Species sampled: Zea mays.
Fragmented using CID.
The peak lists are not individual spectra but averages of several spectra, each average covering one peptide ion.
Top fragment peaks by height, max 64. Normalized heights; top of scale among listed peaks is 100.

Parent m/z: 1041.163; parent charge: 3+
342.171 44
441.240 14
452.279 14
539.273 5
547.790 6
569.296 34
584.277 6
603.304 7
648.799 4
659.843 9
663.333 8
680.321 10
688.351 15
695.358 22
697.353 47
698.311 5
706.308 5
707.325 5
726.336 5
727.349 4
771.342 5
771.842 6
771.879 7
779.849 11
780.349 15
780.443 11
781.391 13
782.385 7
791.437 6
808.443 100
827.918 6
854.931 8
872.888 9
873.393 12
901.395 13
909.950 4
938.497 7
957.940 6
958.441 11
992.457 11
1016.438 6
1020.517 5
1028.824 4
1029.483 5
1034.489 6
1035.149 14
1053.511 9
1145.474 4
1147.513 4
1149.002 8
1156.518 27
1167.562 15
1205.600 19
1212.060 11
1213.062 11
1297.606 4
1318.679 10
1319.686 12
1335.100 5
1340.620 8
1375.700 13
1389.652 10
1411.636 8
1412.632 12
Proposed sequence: APIAVGDALPDGQLGWFDEN(+0.98)DQ(+0.98)LQQVSVH - 85%
Modifications: deamidation on N20 and deamidation on Q22
Monoisotopic mass: 3120.4676 Da
Share of listed intensity explained: 49%
Stretches of unproven order: A1-V5, G6-A8, P10-D11, G12-Q13, W16-L23, S27-H29
Peaks accounted for:
808.443: b9
697.353: y6
342.171: y3
569.296: y5
695.358: b8
1205.600: b13
441.240: y4
1035.149: p-H2O³⁺
452.279: b5
1375.700: b15
1319.686: b14 iso1
780.443: a9
680.321: y6-NH3
1318.679: b14
1411.636: y26-H2O²⁺
1020.517: b11